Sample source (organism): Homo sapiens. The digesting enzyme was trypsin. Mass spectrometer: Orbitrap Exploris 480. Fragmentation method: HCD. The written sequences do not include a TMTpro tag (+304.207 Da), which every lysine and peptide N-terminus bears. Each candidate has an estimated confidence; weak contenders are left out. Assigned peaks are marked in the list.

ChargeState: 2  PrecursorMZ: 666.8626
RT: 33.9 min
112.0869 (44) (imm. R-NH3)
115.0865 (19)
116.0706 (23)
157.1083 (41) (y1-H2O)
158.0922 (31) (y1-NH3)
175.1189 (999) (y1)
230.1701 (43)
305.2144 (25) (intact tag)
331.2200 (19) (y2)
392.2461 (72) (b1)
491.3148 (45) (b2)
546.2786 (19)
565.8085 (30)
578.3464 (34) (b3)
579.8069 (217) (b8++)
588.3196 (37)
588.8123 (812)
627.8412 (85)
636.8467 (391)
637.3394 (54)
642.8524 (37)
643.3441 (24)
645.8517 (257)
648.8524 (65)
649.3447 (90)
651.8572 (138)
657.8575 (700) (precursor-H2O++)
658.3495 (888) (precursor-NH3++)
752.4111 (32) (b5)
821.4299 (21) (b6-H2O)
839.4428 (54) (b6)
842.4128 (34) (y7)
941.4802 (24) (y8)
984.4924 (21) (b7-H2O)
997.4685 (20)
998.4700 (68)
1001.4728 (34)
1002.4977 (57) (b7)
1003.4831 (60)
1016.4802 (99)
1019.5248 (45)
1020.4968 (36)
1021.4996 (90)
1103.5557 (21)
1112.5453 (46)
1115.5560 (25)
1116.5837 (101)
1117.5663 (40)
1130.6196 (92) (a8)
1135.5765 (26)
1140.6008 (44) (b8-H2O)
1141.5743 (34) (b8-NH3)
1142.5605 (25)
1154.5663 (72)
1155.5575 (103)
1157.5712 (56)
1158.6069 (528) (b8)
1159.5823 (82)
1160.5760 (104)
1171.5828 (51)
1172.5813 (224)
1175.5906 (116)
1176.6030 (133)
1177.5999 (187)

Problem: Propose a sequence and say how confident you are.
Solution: SVSSSSYRR (0.98)

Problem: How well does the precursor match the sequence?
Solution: The calculated m/z is 666.8632, so the error is -0.9 ppm.

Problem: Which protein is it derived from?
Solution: Vimentin (VIM, P08670), residues 5 to 13.

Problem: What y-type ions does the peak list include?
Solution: y1, y2, y7 and y8.